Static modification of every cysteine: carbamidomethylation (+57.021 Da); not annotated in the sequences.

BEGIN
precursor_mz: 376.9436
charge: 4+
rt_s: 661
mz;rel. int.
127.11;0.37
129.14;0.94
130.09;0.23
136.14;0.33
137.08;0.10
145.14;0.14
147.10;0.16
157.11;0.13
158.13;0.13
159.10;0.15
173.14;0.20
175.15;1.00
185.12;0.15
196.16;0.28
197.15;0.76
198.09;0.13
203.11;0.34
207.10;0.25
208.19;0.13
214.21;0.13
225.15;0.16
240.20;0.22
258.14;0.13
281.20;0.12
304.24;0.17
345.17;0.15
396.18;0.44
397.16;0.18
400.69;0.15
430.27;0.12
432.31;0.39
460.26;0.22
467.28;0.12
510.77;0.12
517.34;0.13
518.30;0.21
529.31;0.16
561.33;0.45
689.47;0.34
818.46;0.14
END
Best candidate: QIGDATTEKEKER, 99%
PTMs: none; Calculated monoisotopic mass: 1503.7529 Da; Precursor error: -5.0 ppm; Matched intensity: 34%; Bonds covered: 8 of 12; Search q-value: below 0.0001; Measured neutral mass: 1503.745 Da; Residues the ladder does not order: Q1-A5
Peak assignments: y1-H2O at 157.11, y1 at 175.15, a2 at 214.21, b2-NH3 at 225.15, b3-H2O or y4++ at 281.20, y2 at 304.24, y3 at 432.31, y7++ at 460.26, b5-H2O at 467.28, y8++ at 510.77, y4 at 561.33, y5 at 689.47, y6 at 818.46

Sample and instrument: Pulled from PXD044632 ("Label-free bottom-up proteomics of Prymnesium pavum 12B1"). The sample comes from Prymnesium parvum. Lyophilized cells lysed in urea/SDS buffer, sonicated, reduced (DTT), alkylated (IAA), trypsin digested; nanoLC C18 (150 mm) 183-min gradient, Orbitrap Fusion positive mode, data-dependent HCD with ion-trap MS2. Recorded for this sample: strain: 12B1; material: lyophilized cell pellet; extract: tryptic peptides (urea/SDS lysate). The peptides come from proteins digested with trypsin. Tandem mass spectra were obtained on Orbitrap Fusion by means of HCD fragmentation. Fragment m/z values are accurate only to about 0.5.